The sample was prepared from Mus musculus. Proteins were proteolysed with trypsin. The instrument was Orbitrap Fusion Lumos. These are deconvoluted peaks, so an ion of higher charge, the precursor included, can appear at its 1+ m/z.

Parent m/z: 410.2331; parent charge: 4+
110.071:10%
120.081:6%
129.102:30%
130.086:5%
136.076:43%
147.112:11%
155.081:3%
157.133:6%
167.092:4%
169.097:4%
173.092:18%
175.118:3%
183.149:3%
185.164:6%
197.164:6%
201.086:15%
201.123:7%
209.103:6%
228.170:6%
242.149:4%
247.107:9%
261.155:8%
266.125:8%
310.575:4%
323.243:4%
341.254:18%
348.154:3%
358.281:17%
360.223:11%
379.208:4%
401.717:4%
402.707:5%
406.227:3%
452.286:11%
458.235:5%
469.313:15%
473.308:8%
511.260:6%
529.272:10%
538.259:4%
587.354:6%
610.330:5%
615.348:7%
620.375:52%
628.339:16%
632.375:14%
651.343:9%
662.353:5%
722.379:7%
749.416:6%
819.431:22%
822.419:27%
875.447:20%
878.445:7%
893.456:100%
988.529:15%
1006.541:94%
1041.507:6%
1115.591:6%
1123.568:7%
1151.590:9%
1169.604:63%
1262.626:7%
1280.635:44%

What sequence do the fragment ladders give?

For precursor m/z 410.2331 and charge 4+: neutral mass 1636.903 Da.

Series: y; read from: C-terminus; start: water plus a proton (19.018):
y1 147.112: +128.094 = K
y ion 458.235: +311.123 = a gap, left open
y ion 529.272: +71.037 = A
y ion 628.339: +99.067 = V
y ion 822.419: +194.080 = H(+57.02)
y ion 893.456: +71.037 = A
y ion 1006.541: +113.085 = L/I
y ion 1169.604: +163.063 = Y
How far from the last y ion to MH+? 468.31 = a gap, left open

Series: b; read from: N-terminus; start: a proton (1.007):
b2 228.170: +227.163 = a gap, perhaps K + V
b3 341.254: +113.084 = L/I
b4 469.313: +128.059 = Q
b5 632.375: +163.062 = Y

What the steps support is {227.163}LQYLAH[+57.0215]VA{311.123}K; they leave the rest open. Read L as L or I.

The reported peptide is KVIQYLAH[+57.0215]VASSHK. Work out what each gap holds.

227.163 = KV (calculated 227.163)
311.123 = SSH (calculated 311.123)
Its calculated mass is 1636.905 Da, and the precursor gives 1636.903.

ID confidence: very likely
Marked peaks: 110.07 (imm H) | 129.10 (y1-H2O) | 130.09 (y1-NH3) | 136.08 (imm Y) | 147.11 (y1) | 228.17 (b2) | 242.15 (int IQ) | 266.13 (int AH[+57.0215]) | 323.24 (b3-H2O) | 341.25 (b3) | 379.21 (int LAH[+57.0215]) | 402.71 (y7-H2O++) | 452.29 (b4-NH3) | 458.24 (y4) | 469.31 (b4) | 511.26 (y5-H2O) | 529.27 (y5) | 610.33 (y6-H2O) | 615.35 (b5-NH3) | 628.34 (y6) | 632.38 (b5) | 822.42 (y7) | 875.45 (y8-H2O) | 893.46 (y8) | 988.53 (y9-H2O) | 1006.54 (y9) | 1151.59 (y10-H2O) | 1169.60 (y10) | 1280.64 (y11-NH3)